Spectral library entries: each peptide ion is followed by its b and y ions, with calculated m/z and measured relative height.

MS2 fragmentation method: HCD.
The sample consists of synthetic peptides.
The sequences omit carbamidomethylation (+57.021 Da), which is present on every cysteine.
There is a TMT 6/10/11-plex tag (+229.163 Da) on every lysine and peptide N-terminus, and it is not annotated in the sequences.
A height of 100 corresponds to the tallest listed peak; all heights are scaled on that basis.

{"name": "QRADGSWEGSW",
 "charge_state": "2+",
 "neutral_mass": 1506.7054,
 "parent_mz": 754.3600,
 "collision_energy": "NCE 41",
 "peaks": [[205.097, 100, "y1+"], [292.129, 42, "y2+"], [358.229, 33, "b1+"], [379.211, 16, "b5++"], [422.727, 29, "b6++"], [514.330, 22, "b2+"], [515.767, 23, "b7++"], [580.288, 36, "b8++"], [585.367, 14, "b3+"], [608.799, 36, "b9++"], [700.394, 67, "b4+"], [757.415, 21, "b5+"], [844.447, 54, "b6+"], [1159.569, 24, "b8+"], [1216.591, 11, "b9+"]]}

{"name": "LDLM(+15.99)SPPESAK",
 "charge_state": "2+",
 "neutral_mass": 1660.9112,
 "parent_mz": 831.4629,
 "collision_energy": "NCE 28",
 "peaks": [[343.254, 30, "b1+"], [376.276, 29, "y1+"], [429.250, 8, "y6++"], [447.313, 13, "y2+"], [458.281, 85, "b2+"], [534.345, 26, "y3+"], [571.365, 30, "b3+"], [663.387, 3, "y4+"], [718.401, 22, "b4+"], [760.440, 18, "y5+"], [805.433, 32, "b5+"], [857.493, 100, "y6+"], [902.485, 2, "b6+"], [944.525, 27, "y7+"], [1091.560, 4, "y8+"], [1128.581, 4, "b8+"], [1204.645, 10, "y9+"], [1286.650, 3, "b10+"], [1319.671, 5, "y10+"]]}

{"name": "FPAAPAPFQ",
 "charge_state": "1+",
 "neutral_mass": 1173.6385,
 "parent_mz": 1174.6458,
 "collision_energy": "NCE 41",
 "peaks": [[147.076, 17, "y1+"], [294.145, 26, "y2+"], [377.239, 100, "b1+"], [391.198, 25, "y3+"], [462.235, 5, "y4+"], [474.291, 34, "b2+"], [545.328, 64, "b3+"], [559.287, 2, "y5+"], [616.366, 27, "b4+"], [713.418, 2, "b5+"], [784.456, 2, "b6+"]]}